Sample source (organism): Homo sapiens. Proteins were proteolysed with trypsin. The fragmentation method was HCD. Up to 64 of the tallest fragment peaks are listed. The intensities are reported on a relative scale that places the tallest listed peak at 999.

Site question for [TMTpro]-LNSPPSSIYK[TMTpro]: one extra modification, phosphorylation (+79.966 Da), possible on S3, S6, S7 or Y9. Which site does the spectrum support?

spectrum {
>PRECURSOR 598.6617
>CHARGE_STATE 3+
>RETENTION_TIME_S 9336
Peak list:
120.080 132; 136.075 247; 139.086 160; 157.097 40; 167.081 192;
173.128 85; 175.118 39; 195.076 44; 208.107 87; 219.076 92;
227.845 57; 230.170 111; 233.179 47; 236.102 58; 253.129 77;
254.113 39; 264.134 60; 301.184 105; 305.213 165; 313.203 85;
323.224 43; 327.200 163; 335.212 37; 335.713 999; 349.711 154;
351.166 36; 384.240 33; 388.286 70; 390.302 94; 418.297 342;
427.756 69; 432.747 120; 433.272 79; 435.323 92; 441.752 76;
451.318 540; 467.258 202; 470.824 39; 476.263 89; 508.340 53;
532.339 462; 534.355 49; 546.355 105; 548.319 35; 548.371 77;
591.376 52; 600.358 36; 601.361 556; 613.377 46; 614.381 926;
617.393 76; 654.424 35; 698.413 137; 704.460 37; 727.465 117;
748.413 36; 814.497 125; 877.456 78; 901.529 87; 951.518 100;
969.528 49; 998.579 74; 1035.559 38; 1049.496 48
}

The fragment evidence, y7^2+ at 548.319, y5 at 901.529 and y6 at 998.579, agrees with S3 but not with S6. y4 at 814.497, y5 at 901.529 and y6 at 998.579 can be explained by S3 but not by S7. Looking at y2 at 614.381, y3 at 727.465 and y4 at 814.497, the match is with S3, not with Y9. The answer is S3, corresponding to [TMTpro]-LNS[Phospho]PPSSIYK[TMTpro].

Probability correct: 99%
Peaks accounted for:
y2 614.38
b3-H3PO4 601.36
y1 451.32
b2 532.34
b1 418.30
immonium Y 136.08
intact tag 305.21
b4-H3PO4 698.41
y4 814.50
y3 727.47
a1 390.30
y5 901.53
y6 998.58
b7-H3PO4 969.53
b7-H2O 1049.50
y7^2+ 548.32